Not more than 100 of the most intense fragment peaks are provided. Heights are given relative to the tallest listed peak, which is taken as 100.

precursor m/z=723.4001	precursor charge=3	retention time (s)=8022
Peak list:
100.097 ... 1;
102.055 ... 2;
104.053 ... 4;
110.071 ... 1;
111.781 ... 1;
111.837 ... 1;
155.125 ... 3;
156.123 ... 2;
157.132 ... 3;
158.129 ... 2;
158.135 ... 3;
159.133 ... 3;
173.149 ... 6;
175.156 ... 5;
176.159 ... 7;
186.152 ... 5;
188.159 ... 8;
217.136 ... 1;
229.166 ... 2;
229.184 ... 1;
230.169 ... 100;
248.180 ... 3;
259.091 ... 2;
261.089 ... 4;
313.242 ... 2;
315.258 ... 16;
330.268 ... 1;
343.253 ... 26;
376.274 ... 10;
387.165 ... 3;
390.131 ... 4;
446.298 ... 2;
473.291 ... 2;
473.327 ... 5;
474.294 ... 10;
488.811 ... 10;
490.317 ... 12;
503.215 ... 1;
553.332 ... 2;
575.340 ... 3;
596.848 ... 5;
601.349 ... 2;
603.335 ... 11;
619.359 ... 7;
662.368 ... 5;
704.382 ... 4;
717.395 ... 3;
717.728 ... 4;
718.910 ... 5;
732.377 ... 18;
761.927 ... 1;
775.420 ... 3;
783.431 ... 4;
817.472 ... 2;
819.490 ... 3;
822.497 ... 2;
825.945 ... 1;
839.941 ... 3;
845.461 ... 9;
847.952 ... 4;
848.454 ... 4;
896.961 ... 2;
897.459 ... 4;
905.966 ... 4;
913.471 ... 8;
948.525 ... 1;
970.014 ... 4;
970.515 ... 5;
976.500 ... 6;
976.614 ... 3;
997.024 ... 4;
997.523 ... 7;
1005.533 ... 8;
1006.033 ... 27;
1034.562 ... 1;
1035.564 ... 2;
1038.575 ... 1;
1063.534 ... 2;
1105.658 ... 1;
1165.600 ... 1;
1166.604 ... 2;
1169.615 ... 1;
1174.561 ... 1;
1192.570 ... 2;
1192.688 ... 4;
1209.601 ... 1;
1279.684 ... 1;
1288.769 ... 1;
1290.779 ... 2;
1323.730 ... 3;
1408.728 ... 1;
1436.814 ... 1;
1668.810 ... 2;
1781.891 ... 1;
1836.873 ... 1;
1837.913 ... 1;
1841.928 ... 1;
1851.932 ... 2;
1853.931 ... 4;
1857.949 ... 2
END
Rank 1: (+229.16)-LMEEIMSEK(+229.16)ENK(+229.16) (very high)
Modified residues: a TMT 6/10/11-plex tag on the N-terminus, a TMT 6/10/11-plex tag on K9 and a TMT 6/10/11-plex tag on K12 | Calculated monoisotopic mass: 2167.1837 Da | Error: -2.4 ppm | Cleavages seen: 11 of 11 | Species: Mus musculus | Observed mass: 2167.178 Da | Order not fixed by the main ion series: none
Identified fragments: 102.055 (imm(E)), 104.053 (imm(M)), 230.169 (tag ion), 259.091 (internal EE), 261.089 (internal ME), 315.258 (a(1)), 343.253 (b(1)), 376.274 (y(1)), 390.131 (internal MEE), 446.298 (a(2)), 473.291 (y(2)-NH3), 474.294 (b(2)), 488.811 (y(4)^2+), 490.317 (y(2)), 503.215 (internal MEEI), 553.332 (y(5)^2+), 575.340 (a(3)), 596.848 (y(6)^2+), 601.349 (y(3)-H2O), 603.335 (b(3)), 619.359 (y(3)), 662.368 (y(7)^2+), 704.382 (a(4)), 717.395 (p-H2O^3+), 717.728 (p-NH3^3+), 718.910 (y(8)^2+), 732.377 (b(4)), 775.420 (b(9)^2+), 783.431 (y(9)^2+), 839.941 (b(10)^2+), 845.461 (b(5)), 847.952 (y(10)^2+), 848.454 (y(10)^2+ iso1), 896.961 (b(11)^2+), 897.459 (b(11)^2+ iso1), 913.471 (y(11)^2+), 976.500 (b(6)), 976.614 (y(4)), 1063.534 (b(7)), 1105.658 (y(5)), 1174.561 (b(8)-H2O), 1192.570 (b(8)), 1192.688 (y(6)), 1323.730 (y(7)), 1436.814 (y(8))

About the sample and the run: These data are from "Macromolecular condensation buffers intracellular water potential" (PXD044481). Species: Mus musculus. Sample details: material: primary lung fibroblasts; tmt channels: control, hypoosmotic, hyperosmotic, low temperature, high temperature (duplicates) mixed in one run. Digestion: trypsin. Precursors were fragmented using HCD; instrument: Q Exactive.